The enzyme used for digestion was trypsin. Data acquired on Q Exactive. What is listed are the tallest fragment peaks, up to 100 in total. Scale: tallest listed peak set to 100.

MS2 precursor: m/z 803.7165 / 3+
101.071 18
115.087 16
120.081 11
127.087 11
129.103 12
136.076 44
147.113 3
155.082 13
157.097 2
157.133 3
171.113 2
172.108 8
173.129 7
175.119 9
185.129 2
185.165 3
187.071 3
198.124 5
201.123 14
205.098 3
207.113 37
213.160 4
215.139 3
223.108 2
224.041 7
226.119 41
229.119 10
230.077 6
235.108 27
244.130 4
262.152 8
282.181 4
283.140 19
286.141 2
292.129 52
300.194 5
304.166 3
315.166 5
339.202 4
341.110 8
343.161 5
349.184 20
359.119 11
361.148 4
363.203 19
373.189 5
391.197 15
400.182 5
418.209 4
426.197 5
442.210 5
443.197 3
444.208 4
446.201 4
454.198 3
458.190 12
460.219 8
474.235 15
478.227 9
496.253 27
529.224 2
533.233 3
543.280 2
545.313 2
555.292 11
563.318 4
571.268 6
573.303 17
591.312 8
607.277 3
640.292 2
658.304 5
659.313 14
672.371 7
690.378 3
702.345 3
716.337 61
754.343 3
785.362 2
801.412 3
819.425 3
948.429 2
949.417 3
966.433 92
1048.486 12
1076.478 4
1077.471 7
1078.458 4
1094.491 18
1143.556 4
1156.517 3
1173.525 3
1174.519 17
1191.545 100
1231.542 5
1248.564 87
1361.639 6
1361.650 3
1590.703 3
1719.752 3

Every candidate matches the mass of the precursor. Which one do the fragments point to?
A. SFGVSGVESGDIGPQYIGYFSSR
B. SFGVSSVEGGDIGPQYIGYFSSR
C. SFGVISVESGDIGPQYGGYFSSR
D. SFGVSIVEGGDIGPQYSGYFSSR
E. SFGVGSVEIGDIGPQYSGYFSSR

D, namely SFGVSIVEGGDIGPQYSGYFSSR.

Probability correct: 0.99
Identified fragments:
1191.545,y10
966.433,y8
1248.564,y11
716.337,y6
292.129,b3
136.076,imm. Y
226.119,int(PQ)
207.113,a2
496.253,y4
235.108,b2
349.184,y3
363.203,a4
283.140,int(GPQ)
101.071,imm. Q
1094.491,y9
573.303,b6-H2O
1174.519,y10-NH3
391.197,b4
201.123,int(SI)
659.313,y5
155.082,int(GP)
129.103,int(GV-CO)
1048.486,b11
359.119,int(EGGD)
120.081,imm. F
127.087,int(GP-CO)
229.119,int(VE)
478.227,b5
175.119,y1
591.312,b6
262.152,y2
460.219,b5-H2O
173.129,int(SI-CO)
1077.471,y9-NH3
672.371,b7-H2O
230.077,int(GGD)
198.124,int(PQ-CO)
373.189,b4-H2O
300.194,int(VSI)
1231.542,y11-NH3
343.161,int(VEGG)
1143.556,b12-H2O
244.130,int(GVS)
446.201,int(GPQY)
1076.478,y9-H2O
282.181,int(VSI-H2O)
563.318,a6
213.160,int(IV)
1590.703,y15
185.165,int(IV-CO)
949.417,y8-NH3
1173.525,y10-H2O
1361.650,y12
187.071,int(EG)
690.378,b7
819.425,b8
1719.752,y16
304.166,int(FGV)
205.098,int(FG)
533.233,int(PQYSG)
801.412,b8-H2O
286.141,int(VEG)
171.113,int(IG)
948.429,y8-H2O
157.097,int(GV)
785.362,y7-H2O